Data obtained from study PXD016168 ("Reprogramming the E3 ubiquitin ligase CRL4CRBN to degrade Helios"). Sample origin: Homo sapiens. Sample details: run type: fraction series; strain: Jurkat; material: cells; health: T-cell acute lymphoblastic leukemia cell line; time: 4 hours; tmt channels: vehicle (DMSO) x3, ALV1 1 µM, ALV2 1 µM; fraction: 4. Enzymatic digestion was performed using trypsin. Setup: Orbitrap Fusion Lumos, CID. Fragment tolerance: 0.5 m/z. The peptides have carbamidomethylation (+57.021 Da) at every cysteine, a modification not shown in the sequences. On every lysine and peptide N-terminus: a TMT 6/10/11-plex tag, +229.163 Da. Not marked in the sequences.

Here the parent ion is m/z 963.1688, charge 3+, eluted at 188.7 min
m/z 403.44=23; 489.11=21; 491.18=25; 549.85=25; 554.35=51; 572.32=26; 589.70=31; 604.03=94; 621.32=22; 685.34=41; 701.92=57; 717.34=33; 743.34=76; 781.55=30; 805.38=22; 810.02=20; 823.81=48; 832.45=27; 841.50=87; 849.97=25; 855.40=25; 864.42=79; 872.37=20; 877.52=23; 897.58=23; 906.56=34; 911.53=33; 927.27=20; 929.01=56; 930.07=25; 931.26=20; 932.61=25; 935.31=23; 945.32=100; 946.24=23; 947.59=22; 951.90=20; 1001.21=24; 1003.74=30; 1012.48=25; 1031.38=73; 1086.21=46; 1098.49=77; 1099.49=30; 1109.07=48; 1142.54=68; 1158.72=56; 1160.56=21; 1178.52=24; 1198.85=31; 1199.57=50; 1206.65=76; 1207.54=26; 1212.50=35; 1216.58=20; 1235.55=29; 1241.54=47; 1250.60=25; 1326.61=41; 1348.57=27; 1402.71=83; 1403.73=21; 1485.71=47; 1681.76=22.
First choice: VQDLFCSVGLNVNNPHFLIMQGR
Assignment confidence: very strong
PTMs: only the fixed ones
Error: +0.3 ppm
Intensity explained: 34%
Species: Homo sapiens
Order taken from the database: V1-Q2, C6-V8, L10-V12, P15-H16, M20-R23
Peak identities: 491.18 = y4; 549.85 = y9^2+; 572.32 = b3; 685.34 = b4; 717.34 = y6; 781.55 = b12^2+; 832.45 = b5; 855.40 = y15^2+; 864.42 = y7; 1012.48 = b16^2+; 1086.21 = b17^2+; 1098.49 = y9; 1099.49 = y9 isotope; 1142.54 = b18^2+; 1158.72 = y20^2+; 1160.56 = b8-18; 1178.52 = b8; 1199.57 = b19^2+; 1212.50 = y10; 1216.58 = y21^2+; 1235.55 = b9; 1326.61 = y11